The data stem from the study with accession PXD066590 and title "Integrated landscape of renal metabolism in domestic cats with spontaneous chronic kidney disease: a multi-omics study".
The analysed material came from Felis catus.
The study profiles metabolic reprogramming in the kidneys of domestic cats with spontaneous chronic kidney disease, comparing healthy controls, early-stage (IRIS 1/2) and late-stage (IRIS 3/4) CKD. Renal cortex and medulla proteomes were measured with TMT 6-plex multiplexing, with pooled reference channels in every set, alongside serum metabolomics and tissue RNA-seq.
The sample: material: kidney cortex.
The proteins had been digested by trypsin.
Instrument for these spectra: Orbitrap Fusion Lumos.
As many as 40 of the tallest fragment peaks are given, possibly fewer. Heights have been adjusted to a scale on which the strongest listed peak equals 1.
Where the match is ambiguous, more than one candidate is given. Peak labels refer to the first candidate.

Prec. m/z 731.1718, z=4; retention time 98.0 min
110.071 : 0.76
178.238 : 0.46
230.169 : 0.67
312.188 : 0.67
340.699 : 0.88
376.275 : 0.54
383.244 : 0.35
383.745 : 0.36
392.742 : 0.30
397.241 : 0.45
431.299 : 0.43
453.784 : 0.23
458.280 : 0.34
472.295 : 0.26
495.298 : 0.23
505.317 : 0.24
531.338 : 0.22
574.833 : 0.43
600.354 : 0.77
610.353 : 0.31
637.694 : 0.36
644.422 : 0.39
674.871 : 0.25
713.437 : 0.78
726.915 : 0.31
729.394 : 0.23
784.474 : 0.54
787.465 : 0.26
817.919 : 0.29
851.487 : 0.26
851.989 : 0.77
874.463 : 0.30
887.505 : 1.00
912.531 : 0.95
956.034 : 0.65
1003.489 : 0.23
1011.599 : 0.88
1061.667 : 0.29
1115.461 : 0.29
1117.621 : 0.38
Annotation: {"y1 +K(+229.16)": 376.275, "y4²⁺ +GAK(+229.16)": 431.299, "y6 +AE": 1061.667, "y6²⁺": 531.338, "y8²⁺ +LI": 644.422, "y11²⁺ +NGD": 787.465, "y12²⁺ +E": 851.989, "y13²⁺ +A": 887.505, "y14²⁺ +H": 956.034, "y14³⁺": 637.694, "b2 +(+229.16)-EI": 472.295, "b4 +GA": 600.354, "b5 +I": 713.437, "b6 +A": 784.474, "b7 +Q": 912.531, "b8 +V": 1011.599, "b9²⁺ +H": 574.833, "b10²⁺ +A": 610.353, "b11²⁺ +E": 674.871, "b14²⁺ +NGD": 817.919, "b15²⁺ +L": 874.463, "precursor-NH3⁴⁺": 726.915, "imm H": 110.071, "whole tag": 230.169}
Plausible peptides:
1. (+229.16)-EIGAIAQVHAENGDLIAEGAK(+229.16)K(+229.16) [confident, 99%]
Error: -0.3 ppm; Bond coverage: 14 of 21; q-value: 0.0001; Protein: Dihydropyrimidinase (DPYS, I4DDA6); Location: 184-205; Observed mass: 2920.658 Da; Residues the ladder does not order: E1-I2, G3-A4, N12-D14, A17-E18, G19-K21